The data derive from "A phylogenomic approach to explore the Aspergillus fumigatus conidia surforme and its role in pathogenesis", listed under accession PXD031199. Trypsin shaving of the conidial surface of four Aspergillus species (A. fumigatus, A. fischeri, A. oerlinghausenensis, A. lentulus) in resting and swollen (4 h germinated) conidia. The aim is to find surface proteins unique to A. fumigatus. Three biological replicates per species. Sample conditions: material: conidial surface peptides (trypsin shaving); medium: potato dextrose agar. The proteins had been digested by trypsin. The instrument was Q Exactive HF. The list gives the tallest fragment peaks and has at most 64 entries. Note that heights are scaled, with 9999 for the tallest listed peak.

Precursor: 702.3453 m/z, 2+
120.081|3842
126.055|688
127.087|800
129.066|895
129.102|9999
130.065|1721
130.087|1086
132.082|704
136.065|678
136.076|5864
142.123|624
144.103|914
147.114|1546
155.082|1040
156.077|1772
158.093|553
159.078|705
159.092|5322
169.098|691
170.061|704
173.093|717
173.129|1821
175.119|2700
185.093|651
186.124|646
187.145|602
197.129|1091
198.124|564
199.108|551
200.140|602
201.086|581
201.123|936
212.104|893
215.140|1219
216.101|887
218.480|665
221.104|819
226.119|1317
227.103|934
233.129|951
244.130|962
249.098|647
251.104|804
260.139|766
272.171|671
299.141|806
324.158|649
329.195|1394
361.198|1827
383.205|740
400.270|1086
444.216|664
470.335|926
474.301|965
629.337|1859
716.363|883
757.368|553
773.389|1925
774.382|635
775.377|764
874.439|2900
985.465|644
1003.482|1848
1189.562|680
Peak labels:
mz,ion
175.119,y1 +R
629.337,y6
716.363,y7 +S
773.389,y8 +G
874.439,y9 +T
1003.482,y10 +E
1189.562,y11 +W
215.140,b2 +LT
158.093,y1-NH3
985.465,y10-H2O
197.129,b2-H2O
383.205,b3-H2O
187.145,a2
226.119,GVS-H2O internal
244.130,GVS internal
159.092,imm W
Proposed sequence: LTWETGSPNGVSR 90%
Modifications: none | Calculated mass: 1402.6841 Da | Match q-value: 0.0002 | Neutral mass: 1402.676 Da | Cleavage: one end was not made by the enzyme | Order not shown by the fragments: L1-T2, P8-S12